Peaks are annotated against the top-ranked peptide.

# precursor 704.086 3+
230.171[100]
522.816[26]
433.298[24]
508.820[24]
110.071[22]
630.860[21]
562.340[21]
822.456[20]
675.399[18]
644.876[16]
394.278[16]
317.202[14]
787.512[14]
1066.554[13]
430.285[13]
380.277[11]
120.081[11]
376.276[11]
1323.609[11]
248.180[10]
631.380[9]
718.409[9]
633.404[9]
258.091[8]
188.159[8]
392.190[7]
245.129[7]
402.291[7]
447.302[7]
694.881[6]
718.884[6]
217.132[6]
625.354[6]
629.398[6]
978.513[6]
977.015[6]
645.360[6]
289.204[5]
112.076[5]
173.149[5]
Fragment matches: y1 at 376.276 | y2 at 433.298 | y3 at 562.340 | b1 at 317.202 | b2 at 430.285 | b3++ at 394.278 | b5++ at 522.816 | b7++ at 644.876 | b8++ at 718.409 | a1 at 289.204 | a2 at 402.291 | F immonium at 120.081 | whole tag at 230.171
Peptide candidates:
* (tmt)-SLK(tmt)PC(cam)PFFLEGK(tmt) (prob. 99%)
Mods: a TMT 6/10/11-plex tag on the N-terminus, a TMT 6/10/11-plex tag on K3, carbamidomethylation on C5 and a TMT 6/10/11-plex tag on K12
Explained intensity: 50%
Bond coverage: 9 of 11
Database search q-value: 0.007
Source protein: Zinc finger CCCH-type with G patch domain-containing protein (Zgpat, Q8VDM1)
Residues: 175-186
Species: Mus musculus

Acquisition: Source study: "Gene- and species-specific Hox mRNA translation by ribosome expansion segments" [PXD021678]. Sampled organism(s): Mus musculus. 4xS1m aptamer RNA affinity pulldown from cryomilled lysates, RNase A elution, reduction/alkylation, trypsin digestion, C18 desalting, TMT 6plex labelling; nano-UPLC C18 180 min gradient, Orbitrap Elite data-dependent top-15 HCD. Proteins were subjected to digestion with trypsin. Instrument used: LTQ Orbitrap Elite. Fragmentation used: HCD.